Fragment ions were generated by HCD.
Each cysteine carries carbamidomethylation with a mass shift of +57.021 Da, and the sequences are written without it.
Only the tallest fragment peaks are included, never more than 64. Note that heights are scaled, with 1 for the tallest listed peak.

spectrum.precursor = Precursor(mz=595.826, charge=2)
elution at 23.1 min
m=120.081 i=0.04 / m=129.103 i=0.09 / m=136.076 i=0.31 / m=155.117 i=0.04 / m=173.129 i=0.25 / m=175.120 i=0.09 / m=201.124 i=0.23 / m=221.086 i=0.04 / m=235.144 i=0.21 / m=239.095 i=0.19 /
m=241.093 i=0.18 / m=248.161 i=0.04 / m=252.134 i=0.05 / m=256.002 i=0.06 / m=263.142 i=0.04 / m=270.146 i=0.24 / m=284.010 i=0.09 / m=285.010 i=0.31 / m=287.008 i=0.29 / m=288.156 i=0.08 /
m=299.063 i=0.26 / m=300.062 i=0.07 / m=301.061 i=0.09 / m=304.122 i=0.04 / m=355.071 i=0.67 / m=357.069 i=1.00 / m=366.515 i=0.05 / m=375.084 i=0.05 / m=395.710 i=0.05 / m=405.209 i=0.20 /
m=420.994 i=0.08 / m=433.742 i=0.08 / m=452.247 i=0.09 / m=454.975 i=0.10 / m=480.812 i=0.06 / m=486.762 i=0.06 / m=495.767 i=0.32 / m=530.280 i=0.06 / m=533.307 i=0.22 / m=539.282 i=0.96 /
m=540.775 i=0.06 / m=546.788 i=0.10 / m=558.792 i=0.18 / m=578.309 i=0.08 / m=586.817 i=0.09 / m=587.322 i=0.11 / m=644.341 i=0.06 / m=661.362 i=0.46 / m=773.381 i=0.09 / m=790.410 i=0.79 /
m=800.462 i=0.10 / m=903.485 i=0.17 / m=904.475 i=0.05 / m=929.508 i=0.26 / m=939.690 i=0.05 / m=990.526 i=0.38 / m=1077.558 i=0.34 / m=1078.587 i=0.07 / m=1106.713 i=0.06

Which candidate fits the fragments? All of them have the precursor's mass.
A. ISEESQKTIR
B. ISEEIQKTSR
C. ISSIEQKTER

Final answer: C, ISSIEQKTER. Matched b and y ion counts: 6 for A, 7 for B and 15 for C.

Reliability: almost certain, 99%
Labelled peaks:
y1	175.120
y3	405.209
y4	533.307
y5	661.362
y6	790.410
y6^2+	395.710
y7	903.485
y7^2+	452.247
y8	990.526
y8^2+	495.767
y9	1077.558
y9^2+	539.282
b2	201.124
b3	288.156
b5	530.280
y5-17	644.341
y6-17	773.381
y8-18^2+	486.762
b3-18	270.146
a2	173.129
precursor-18^2+	586.817
precursor-18^2+ isotope	587.322